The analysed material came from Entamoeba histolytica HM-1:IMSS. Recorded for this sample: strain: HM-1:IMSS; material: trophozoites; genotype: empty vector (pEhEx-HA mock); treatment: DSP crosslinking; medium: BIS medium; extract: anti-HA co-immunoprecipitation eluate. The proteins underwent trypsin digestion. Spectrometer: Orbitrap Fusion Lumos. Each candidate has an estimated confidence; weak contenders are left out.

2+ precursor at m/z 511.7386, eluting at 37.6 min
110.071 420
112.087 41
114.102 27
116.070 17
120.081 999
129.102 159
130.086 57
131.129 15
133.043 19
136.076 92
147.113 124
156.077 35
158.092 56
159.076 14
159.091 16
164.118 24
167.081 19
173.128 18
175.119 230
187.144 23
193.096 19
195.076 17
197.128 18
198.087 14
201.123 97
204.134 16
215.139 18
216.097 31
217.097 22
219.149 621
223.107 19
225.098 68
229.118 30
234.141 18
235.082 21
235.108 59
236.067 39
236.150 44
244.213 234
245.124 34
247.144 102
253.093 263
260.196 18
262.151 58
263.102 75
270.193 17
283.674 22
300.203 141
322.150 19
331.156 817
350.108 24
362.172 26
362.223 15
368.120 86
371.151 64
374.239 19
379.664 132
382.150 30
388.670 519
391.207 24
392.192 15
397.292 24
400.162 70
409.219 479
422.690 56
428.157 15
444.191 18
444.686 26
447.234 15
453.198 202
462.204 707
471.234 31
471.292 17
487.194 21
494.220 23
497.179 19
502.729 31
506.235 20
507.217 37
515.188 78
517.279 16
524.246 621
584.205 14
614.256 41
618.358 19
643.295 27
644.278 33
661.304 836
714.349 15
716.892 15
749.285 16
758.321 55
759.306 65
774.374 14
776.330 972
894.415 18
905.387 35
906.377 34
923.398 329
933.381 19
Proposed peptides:
1) VFDHDFSR (99%)
Mods: none
Chemical formula: C46H63N13O14
Share of listed intensity explained: 82%
Backbone bonds with an ion: 7 of 7
From protein: PPi-type phosphoenolpyruvate carboxykinase 1 (PEPCK1, C4LY96)
Position in protein: 518-525
Organism: Entamoeba histolytica
Neutral mass: 1021.463 Da
Residues whose order the peaks leave open: none
Assignments:
| m/z | ion |
|---|---|
| 175.119 | y1 |
| 262.151 | y2 |
| 409.219 | y3 |
| 524.246 | y4 |
| 661.304 | y5 |
| 331.156 | y5++ |
| 776.330 | y6 |
| 388.670 | y6++ |
| 923.398 | y7 |
| 462.204 | y7++ |
| 247.144 | b2 |
| 362.172 | b3 |
| 614.256 | b5 |
| 158.092 | y1-NH3 |
| 245.124 | y2-NH3 |
| 391.207 | y3-H2O |
| 392.192 | y3-NH3 |
| 506.235 | y4-H2O |
| 507.217 | y4-NH3 |
| 643.295 | y5-H2O |
| 644.278 | y5-NH3 |
| 322.150 | y5-H2O++ |
| 758.321 | y6-H2O |
| 759.306 | y6-NH3 |
| 379.664 | y6-H2O++ |
| 905.387 | y7-H2O |
| 906.377 | y7-NH3 |
| 453.198 | y7-H2O++ |
| 219.149 | a2 |
| 502.729 | p-H2O++ |
| 217.097 | int(FS-H2O) |
| 225.098 | int(DH-CO) |
| 235.108 | int(FS) |
| 253.093 | int(DH) |
| 263.102 | int(FD) |
| 368.120 | int(DHD) |
| 400.162 | int(FDH) |
| 487.194 | int(HDFS) |
| 515.188 | int(FDHD) |
| 110.071 | imm. H |
| 112.087 | imm. R-NH3 |
| 120.081 | imm. F |